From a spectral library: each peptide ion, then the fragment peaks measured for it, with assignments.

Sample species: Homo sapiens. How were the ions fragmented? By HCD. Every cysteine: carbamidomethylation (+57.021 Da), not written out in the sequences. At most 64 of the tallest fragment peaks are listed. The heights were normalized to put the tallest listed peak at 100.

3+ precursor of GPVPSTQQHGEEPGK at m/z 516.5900
  155.082[100.0] = b2
  301.187[65.2] = y3
  127.087[59.3] = a2
  994.422[24.4]
  647.804[20.6] = y12^2
  753.353[14.0] = y7
  226.155[13.9] = a3
  147.113[12.1] = y1
  616.291[11.5] = y6
  254.151[11.1] = b3
  412.220[10.4] = y4-18
  204.134[9.3] = y2
  129.102[5.8] = y1-18
  679.318[5.7] = int. PSTQQH
  185.092[4.8] = int. PS
  865.374[4.5]
  542.258[4.1] = int. PSTQQ
  553.306[4.1]
  555.764[3.9] = y10^2
  430.230[3.9] = y4
  173.092[3.9]
  453.175[3.8] = int. HGEE
  221.084[3.8]
  239.094[3.6]
  130.086[3.6] = y1-17
  283.176[3.5] = y3-18
  976.413[3.4]
  446.945[3.4]
  810.338[3.3]
  1077.431[3.3]
  155.095[3.2]
  348.955[3.1]
  1080.213[3.1]
  414.198[3.1] = int. PSTQ
  1317.121[3.0]
  611.240[2.9]
  249.098[2.9]
  834.203[2.9]
  186.124[2.9] = y2-18
  466.961[2.7]
  257.127[2.7]
  268.130[2.6]
  167.082[2.5] = int. PS-18
  127.078[2.4]
  253.168[2.4]
  230.114[2.3] = int. TQ
  169.133[1.9]
  139.087[1.7]
  134.367[1.5]
  130.828[1.3]
  115.777[1.3]
Certainty: strong

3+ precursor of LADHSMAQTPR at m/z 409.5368
  549.327[100.0]
  403.578[50.8]
  373.220[43.5] = y3
  557.259[39.9] = y10^2
  272.173[28.1] = y2
  129.103[22.2]
  157.134[19.4] = a2
  548.758[19.2] = y10-18^2 13C
  501.280[19.1] = y4
  548.257[18.5] = y10-18^2
  110.072[17.2] = immonium H
  314.151[15.4]
  572.318[14.1] = y5
  175.120[13.5] = y1
  464.232[12.6] = y8^2
  507.246[12.0]
  290.149[11.6]
  521.743[11.1] = y9^2
  790.389[10.9] = y7
  338.501[10.7]
  143.119[10.2]
  253.094[9.8] = int. DH
  655.289[9.7] = b6
  366.886[9.6]
  549.249[5.9]
  726.327[5.8] = b7
  483.270[5.6] = y4-18
  187.145[5.6]
  242.138[5.1] = y4-18^2
  512.736[4.9] = y9-18^2
  400.737[4.8]
  403.533[4.8] = p-18^3
  185.129[4.7] = b2
  324.131[4.7] = int. ADH
  480.781[4.1]
  404.199[4.0]
  505.223[3.9]
  613.246[3.9]
  455.219[3.9] = y8-18^2
  480.277[3.8]
  403.250[3.8]
  540.256[3.5]
  200.103[3.5] = int. AQ
  272.200[3.4]
  215.140[3.4]
  605.322[3.3]
  329.196[3.3]
  718.195[3.3]
  524.250[3.3] = b5
  545.301[3.3]
  544.796[3.3]
  539.739[3.3]
  1223.771[3.2]
  400.781[3.2]
  703.360[3.2] = y6
  267.109[3.1]
  563.325[3.1]
  398.191[3.0]
  365.202[3.0]
  465.228[2.9]
  285.130[2.9]
  349.669[2.8]
  468.572[2.8]
  680.633[2.8]
Certainty: very strong